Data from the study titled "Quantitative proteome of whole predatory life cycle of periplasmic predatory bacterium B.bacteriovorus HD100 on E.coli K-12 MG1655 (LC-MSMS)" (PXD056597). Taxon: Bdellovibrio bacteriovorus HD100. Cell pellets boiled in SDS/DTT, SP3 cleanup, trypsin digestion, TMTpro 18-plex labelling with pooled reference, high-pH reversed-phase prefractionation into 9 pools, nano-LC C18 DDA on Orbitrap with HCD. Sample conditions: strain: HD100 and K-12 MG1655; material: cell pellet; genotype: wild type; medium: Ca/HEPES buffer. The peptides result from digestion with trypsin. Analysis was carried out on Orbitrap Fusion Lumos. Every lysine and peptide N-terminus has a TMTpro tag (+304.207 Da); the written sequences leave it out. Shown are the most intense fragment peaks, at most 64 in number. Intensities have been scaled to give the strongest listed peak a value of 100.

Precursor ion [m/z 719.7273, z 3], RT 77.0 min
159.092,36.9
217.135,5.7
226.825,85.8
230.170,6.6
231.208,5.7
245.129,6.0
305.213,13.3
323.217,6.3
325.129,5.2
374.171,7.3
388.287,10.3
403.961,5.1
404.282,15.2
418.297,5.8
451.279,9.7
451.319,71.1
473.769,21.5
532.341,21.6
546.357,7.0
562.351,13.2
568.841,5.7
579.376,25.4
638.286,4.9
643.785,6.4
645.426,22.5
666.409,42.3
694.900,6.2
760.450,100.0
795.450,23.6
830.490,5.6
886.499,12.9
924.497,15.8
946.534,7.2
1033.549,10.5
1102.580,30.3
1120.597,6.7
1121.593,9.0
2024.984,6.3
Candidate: VQLDWSSIEESQK [99%]
Precursor mass error: -0.5 ppm | Matched intensity: 66% | Bonds covered: 12 of 12 | Order taken from the database: none
Explained peaks:
159.092,36.9 W immonium
217.135,5.7 unknown
226.825,85.8 unknown
230.170,6.6 unknown
231.208,5.7 unknown
245.129,6.0 unknown
305.213,13.3 tag ion
323.217,6.3 unknown
325.129,5.2 unknown
374.171,7.3 unknown
388.287,10.3 unknown
403.961,5.1 unknown
404.282,15.2 b1+
418.297,5.8 unknown
451.279,9.7 unknown
451.319,71.1 y1+
473.769,21.5 unknown
532.341,21.6 b2+
546.357,7.0 unknown
562.351,13.2 y2-NH3+
568.841,5.7 unknown
579.376,25.4 y2+
638.286,4.9 unknown
643.785,6.4 unknown
645.426,22.5 b3+
666.409,42.3 y3+
694.900,6.2 unknown
760.450,100.0 b4+
795.450,23.6 y4+
830.490,5.6 unknown
886.499,12.9 unknown
924.497,15.8 y5+
946.534,7.2 b5+
1033.549,10.5 b6+
1102.580,30.3 b7-H2O+
1120.597,6.7 b7+
1121.593,9.0 b7+ M+1
2024.984,6.3 unknown